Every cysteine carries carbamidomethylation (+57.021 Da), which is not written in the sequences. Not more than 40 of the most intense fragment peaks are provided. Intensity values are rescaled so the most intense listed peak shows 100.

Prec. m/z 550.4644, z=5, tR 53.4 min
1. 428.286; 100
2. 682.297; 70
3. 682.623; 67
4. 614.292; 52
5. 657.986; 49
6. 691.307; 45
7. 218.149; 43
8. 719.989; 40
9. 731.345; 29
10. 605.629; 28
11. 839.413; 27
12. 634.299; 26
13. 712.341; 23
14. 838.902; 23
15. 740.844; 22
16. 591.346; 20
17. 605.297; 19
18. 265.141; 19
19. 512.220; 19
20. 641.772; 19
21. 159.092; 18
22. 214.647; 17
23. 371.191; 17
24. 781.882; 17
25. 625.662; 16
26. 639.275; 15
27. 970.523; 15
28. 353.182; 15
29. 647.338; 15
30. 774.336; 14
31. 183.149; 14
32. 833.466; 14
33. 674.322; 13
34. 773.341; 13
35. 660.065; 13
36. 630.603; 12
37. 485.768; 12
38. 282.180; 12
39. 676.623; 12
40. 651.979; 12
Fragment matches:
- y2, 218.149
- y4, 428.286
- y4²⁺, 214.647
- y5, 591.346
- y7, 833.466
- y8, 970.523
- y8²⁺, 485.768
- y10²⁺, 647.338
- y13²⁺, 781.882
- y14²⁺, 838.902
- y15³⁺, 605.297
- y16³⁺, 634.299
- y17³⁺, 657.986
- y18³⁺, 712.341
- y19³⁺, 731.345
- b3, 371.191
- b5, 614.292
- b16³⁺, 639.275
- b17³⁺, 682.297
- b18³⁺, 719.989
- b19³⁺, 774.336
- b3-H2O, 353.182
- internal-PIA, 282.180
- imm. W, 159.092
- y15³⁺+i, 605.629
Putative peptide: [+42.0106]-AKEWGYASHNGPDHWHELYPIAK
Match confidence: 0.99
Close rivals: none
PTMs: acetylation on the N-terminus
Precursor mass error: -0.9 ppm
Share of listed intensity explained: 69%
Protein match: Carbonic anhydrase 3 (Ca3, P16015)
Organism: Mus musculus
Order not shown by the fragments: A1-E3, G11-D13, H14-W15, P20-I21, A22-K23

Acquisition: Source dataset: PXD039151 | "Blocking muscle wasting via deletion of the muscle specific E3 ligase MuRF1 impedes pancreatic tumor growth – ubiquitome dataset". The biological material was derived from Mus musculus. The sample: material: tibialis anterior muscle (pooled); extract: diGly (K-ε-GG) ubiquitin remnant peptide enrichment. Digest: trypsin. Acquired on Orbitrap Fusion Lumos with HCD.